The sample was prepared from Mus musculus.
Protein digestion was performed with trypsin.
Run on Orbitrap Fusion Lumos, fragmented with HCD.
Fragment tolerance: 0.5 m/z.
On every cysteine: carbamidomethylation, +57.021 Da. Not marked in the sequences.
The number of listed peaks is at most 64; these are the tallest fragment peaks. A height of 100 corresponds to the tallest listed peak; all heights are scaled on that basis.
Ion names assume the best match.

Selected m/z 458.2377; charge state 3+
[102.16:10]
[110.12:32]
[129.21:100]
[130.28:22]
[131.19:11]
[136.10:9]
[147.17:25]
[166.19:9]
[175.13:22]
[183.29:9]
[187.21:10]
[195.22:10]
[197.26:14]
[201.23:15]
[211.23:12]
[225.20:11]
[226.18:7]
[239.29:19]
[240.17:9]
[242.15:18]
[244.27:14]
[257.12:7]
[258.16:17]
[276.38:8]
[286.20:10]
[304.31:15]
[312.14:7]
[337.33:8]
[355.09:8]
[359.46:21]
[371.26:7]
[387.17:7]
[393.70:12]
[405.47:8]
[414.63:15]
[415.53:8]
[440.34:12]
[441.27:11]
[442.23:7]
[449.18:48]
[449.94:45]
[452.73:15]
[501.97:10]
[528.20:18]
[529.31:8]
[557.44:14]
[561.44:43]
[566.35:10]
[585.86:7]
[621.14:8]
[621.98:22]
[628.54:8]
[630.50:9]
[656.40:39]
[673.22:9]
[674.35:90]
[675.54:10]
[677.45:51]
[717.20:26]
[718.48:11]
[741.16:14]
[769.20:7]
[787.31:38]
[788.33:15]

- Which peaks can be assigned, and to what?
  147.17	y1
276.38	y2
405.47	y3
717.20	y6
359.46	y6++
501.97	y9++
566.35	y10++
630.50	y11++
242.15	b2
371.26	b3
656.40	b6
129.21	y1-H2O
387.17	y3-H2O
225.20	b2-NH3

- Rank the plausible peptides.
  IQEVGEPSKEEK
Match confidence: 0.85
Alternatives: QLGDTASEPDVLK (0.10)
Another sequence also explains some of the peaks.

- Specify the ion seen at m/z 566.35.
  Assignment for m/z 566.35: y10++, i.e. the last 10 residues (EVGEPSKEEK), charge 2+.

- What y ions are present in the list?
  y1, y2, y3, y6, y9, y10 and y11.